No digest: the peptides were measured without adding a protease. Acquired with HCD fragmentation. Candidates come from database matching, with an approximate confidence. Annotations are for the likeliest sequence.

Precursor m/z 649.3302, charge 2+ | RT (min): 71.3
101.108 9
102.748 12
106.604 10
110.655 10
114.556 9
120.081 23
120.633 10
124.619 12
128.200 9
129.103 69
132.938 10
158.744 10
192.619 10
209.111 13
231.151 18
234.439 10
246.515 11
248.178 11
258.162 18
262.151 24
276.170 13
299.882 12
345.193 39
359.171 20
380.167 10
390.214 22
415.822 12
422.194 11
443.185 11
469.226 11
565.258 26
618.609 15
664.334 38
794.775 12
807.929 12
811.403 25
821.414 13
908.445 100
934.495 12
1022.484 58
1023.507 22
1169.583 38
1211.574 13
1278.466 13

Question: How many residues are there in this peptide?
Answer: A total of 11 residues.

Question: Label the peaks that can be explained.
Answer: 101.108 -> a(1) | 120.081 -> immonium F | 248.178 -> a(2) | 258.162 -> b(2)-H2O | 262.151 -> y(2) | 276.170 -> b(2) | 359.171 -> y(3)-H2O | 390.214 -> b(3) | 565.258 -> y(5) | 664.334 -> y(6) | 811.403 -> y(7) | 908.445 -> y(8) | 1022.484 -> y(9)

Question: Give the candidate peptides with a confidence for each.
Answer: KFNPFVTSDRS
How sure: 99%

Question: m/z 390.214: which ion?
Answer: Assignment for m/z 390.214: b(3), i.e. the first 3 residues (KFN), charge 1+.

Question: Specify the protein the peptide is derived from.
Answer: Ribosomal protein uL24-like (RPL26L1, Q9UNX3), residues 2 to 12 (shared; other genes: 1).

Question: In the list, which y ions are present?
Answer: y2, y5, y6, y7, y8 and y9.